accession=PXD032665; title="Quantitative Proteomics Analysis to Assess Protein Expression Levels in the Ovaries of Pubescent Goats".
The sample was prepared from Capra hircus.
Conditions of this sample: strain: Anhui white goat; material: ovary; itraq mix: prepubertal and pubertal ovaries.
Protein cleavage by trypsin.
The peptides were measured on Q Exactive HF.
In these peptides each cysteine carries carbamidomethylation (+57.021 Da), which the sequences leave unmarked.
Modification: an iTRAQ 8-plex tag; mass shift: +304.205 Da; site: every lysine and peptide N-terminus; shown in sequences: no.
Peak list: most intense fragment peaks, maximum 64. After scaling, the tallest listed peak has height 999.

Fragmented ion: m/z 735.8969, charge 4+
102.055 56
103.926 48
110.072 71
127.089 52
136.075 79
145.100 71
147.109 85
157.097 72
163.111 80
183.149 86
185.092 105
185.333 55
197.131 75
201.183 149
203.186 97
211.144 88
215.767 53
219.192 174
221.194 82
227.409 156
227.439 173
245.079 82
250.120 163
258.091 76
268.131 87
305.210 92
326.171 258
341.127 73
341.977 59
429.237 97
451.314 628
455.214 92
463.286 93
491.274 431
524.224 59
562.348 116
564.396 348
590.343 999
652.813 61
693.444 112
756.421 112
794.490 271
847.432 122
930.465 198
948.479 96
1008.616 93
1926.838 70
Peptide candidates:
1. GEVPCTVTTASPLDEATLTELK - 90%
PTMs: only the fixed ones | Monoisotopic mass: 2939.5623 Da | Share of listed intensity explained: 65% | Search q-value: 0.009 | Protein's organism: Capra hircus
What each peak is: 451.31 = y1+, 564.40 = y2+, 693.44 = y3+, 794.49 = y4+, 1008.62 = y6+, 491.27 = b2+, 590.34 = b3+, 847.43 = b5+, 948.48 = b6+, 930.47 = b6-H2O+, 463.29 = a2+, 562.35 = a3+, 157.10 = internal SP-CO, 183.15 = internal PL-CO, 185.09 = internal SP, 211.14 = internal PL, 258.09 = internal PC, 326.17 = internal EVP, 455.21 = internal PLDE, 102.06 = imm E, 305.21 = whole tag